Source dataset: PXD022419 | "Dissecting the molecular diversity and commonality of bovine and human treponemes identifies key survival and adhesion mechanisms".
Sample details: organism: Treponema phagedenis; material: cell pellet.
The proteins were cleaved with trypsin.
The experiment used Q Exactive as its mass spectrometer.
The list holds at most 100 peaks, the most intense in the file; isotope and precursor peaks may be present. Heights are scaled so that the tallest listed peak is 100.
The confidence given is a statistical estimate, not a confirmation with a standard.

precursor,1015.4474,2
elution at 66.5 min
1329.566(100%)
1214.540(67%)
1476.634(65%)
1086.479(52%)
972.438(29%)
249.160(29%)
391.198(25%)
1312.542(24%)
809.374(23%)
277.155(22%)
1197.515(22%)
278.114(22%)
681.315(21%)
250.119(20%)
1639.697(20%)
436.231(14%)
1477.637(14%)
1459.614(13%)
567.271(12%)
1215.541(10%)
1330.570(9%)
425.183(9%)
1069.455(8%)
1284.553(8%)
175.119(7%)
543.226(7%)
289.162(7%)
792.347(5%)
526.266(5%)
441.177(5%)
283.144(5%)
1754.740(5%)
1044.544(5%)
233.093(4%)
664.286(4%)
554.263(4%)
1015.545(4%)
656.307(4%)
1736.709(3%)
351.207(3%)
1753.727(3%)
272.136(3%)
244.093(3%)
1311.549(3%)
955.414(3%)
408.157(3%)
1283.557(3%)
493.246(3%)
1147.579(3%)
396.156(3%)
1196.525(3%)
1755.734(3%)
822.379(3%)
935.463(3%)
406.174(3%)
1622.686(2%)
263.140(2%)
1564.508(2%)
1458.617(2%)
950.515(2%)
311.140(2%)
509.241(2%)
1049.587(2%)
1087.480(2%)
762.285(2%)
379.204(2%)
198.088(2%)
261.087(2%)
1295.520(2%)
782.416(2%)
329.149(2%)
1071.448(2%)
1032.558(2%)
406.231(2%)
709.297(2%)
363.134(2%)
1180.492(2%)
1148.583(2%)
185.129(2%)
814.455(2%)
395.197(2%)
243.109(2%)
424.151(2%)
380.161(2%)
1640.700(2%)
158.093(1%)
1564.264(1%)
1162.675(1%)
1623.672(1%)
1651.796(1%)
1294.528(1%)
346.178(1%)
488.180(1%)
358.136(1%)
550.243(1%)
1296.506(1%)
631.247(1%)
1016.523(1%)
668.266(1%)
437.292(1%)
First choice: LYNYFN(deam)QNYQNMFNR - 0.99
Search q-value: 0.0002
Fragment assignments: 158.09 = y1-NH3, 175.12 = y1, 243.11 = internal-QN, 244.09 = internal-N(deam)Q, 249.16 = a2, 250.12 = internal-YN-CO, 272.14 = y2-NH3, 277.16 = b2, 278.11 = internal-YN, 283.14 = internal-YF-CO, 289.16 = y2, 311.14 = internal-YF, 358.14 = internal-N(deam)QN, 391.20 = b3, 406.17 = internal-QNY, 425.18 = internal-NYF, 436.23 = y3, 441.18 = internal-YNY, 526.27 = a4, 550.24 = y4-NH3, 554.26 = b4, 567.27 = y4, 664.29 = y5-NH3, 681.32 = y5, 792.35 = y6-NH3, 809.37 = y6, 955.41 = y7-NH3, 972.44 = y7, 1069.46 = y8-NH3, 1086.48 = y8, 1087.48 = y8 iso1, 1197.52 = y9-NH3, 1214.54 = y9, 1215.54 = y9 iso1, 1312.54 = y10-NH3, 1329.57 = y10, 1330.57 = y10 iso1, 1459.61 = y11-NH3, 1476.63 = y11, 1477.64 = y11 iso1, 1622.69 = y12-NH3, 1639.70 = y12, 1640.70 = y12 iso1, 1736.71 = y13-NH3, 1753.73 = y13, 1754.74 = y13 iso1, 1755.73 = y13 iso2